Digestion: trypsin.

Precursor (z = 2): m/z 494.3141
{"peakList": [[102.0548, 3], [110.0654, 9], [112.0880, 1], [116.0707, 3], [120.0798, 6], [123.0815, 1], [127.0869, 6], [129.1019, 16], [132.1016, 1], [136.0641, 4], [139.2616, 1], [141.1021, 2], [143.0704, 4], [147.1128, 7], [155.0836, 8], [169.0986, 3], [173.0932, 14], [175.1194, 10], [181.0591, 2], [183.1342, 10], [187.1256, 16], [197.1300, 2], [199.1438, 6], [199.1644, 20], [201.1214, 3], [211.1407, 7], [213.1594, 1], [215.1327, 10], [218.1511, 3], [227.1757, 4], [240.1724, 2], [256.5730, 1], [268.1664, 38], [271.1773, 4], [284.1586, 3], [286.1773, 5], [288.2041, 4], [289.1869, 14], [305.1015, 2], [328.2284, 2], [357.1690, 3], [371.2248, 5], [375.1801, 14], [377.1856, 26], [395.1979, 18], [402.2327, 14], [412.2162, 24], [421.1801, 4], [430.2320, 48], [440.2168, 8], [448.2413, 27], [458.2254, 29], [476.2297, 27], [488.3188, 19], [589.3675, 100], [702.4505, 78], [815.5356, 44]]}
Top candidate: ATLITSILR, confident, 99%
Mods: none
Formula: C44H82N12O13
Calculated mass: 986.6124 Da
Intensity explained: 44%
Bond coverage: 6 of 8
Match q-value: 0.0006
Measured neutral mass: 986.614 Da
Peak annotations:
| m/z | ion |
|---|---|
| 112.0880 | imm. R-NH3 |
| 155.0836 | b2-H2O |
| 173.0932 | b2 |
| 175.1194 | y1 |
| 227.1757 | int LI |
| 268.1664 | b3-H2O |
| 271.1773 | y2-NH3 |
| 286.1773 | b3 |
| 288.2041 | y2 |
| 488.3188 | y4 |
| 589.3675 | y5 |
| 702.4505 | y6 |
| 815.5356 | y7 |